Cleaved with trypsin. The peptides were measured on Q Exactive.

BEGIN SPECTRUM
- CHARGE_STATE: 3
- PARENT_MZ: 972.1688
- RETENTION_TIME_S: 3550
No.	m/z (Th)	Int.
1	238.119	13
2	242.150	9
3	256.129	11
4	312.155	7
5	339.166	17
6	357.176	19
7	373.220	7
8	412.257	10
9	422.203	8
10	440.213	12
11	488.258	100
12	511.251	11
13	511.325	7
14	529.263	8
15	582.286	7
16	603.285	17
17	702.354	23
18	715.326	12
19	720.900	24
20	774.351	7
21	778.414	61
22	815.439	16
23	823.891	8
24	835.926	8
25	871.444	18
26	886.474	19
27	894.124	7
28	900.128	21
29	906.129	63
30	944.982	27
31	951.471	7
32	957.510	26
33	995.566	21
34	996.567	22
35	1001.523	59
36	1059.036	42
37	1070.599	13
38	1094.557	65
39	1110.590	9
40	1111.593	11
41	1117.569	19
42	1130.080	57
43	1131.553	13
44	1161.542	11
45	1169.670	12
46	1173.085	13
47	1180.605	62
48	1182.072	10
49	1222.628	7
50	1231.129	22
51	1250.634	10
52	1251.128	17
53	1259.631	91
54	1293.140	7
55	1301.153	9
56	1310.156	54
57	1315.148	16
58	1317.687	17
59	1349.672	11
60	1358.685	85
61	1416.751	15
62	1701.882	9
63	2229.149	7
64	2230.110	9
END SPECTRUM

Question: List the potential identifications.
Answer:
1. VVPTGTTAADLFADDRDVIAALVDGQQR | confident, 99%

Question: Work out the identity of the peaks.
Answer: 488.258: y4, 1259.631: y24 2+, 1358.685: y26 2+, 1094.557: y20 2+, 906.129: y26 3+, 1180.605: y22 2+, 778.414: y14 2+, 1001.523: y18 2+, 1130.080: y21 2+, 1310.156: y25 2+, 1059.036: y19 2+, 944.982: y17 2+, 957.510: y9, 720.900: y13 2+, 702.354: y6, 1231.129: y23 2+, 357.176: internal PTGT, 886.474: y8, 871.444: y16 2+, 603.285: y5, 1251.128: y24-NH3 2+, 815.439: y7, 1070.599: y10, 238.119: internal PTG-H2O, 1169.670: y11, 256.129: internal PTG, 1349.672: y26-H2O 2+, 1250.634: y24-H2O 2+, 1301.153: y25-H2O 2+, 835.926: y15 2+, 529.263: internal PTGTTA
Looks chimeric with: IQEGVVSLGLYGEIFYR (2+, m/z 972.02): 242.150: b2, 1117.569: y9, 1317.687: y11, 1416.751: y12, 1701.882: y15